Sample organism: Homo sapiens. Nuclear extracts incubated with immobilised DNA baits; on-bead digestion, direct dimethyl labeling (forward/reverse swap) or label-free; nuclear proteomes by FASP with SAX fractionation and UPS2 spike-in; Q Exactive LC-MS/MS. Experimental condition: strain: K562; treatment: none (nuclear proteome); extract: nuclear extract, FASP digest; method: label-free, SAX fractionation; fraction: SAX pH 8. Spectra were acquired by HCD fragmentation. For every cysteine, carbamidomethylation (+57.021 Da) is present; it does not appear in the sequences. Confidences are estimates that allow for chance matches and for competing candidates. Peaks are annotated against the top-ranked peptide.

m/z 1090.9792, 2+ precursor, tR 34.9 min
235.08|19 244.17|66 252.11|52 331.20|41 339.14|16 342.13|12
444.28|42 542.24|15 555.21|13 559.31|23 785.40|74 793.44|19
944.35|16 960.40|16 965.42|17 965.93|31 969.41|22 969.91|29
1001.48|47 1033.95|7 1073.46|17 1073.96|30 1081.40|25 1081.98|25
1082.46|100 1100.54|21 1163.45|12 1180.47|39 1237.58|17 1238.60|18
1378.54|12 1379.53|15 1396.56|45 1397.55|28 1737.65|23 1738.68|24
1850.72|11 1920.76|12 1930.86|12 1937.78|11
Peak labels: 235.08 (b2-NH3) | 244.17 (y2) | 252.11 (b2) | 331.20 (y3) | 339.14 (b3) | 342.13 (int(PED)) | 444.28 (y4) | 542.24 (int(PEDLS)) | 555.21 (b5) | 559.31 (y5) | 785.40 (y7) | 944.35 (b8) | 960.40 (b17-H2O^2+) | 965.42 (y17^2+) | 969.41 (b17^2+) | 969.91 (b17^2+ M+1) | 1001.48 (y9) | 1033.95 (y18^2+) | 1081.40 (b9) | 1081.98 (p-H2O^2+) | 1082.46 (p-NH3^2+) | 1100.54 (y10) | 1163.45 (b10-NH3) | 1180.47 (b10) | 1237.58 (y11) | 1378.54 (b12-H2O) | 1379.53 (b12-NH3) | 1396.56 (b12) | 1737.65 (b15) | 1850.72 (b16) | 1920.76 (b17-NH3) | 1937.78 (b17)
Matches: {"NHSSETCQHVSEPEDLSPK": 0.99}
Calculated monoisotopic mass: 2179.9440 Da
Error: -0.1 ppm
Explained intensity: 83%
Bonds covered: 12 of 18
Source protein: Hemogen (HEMGN, Q9BXL5)
Residues: 157-175
Species: Homo sapiens
Observed mass: 2179.944 Da
Order not fixed by the main ion series: S4-E5, T6-Q8, S11-E12, P13-E14, P18-K19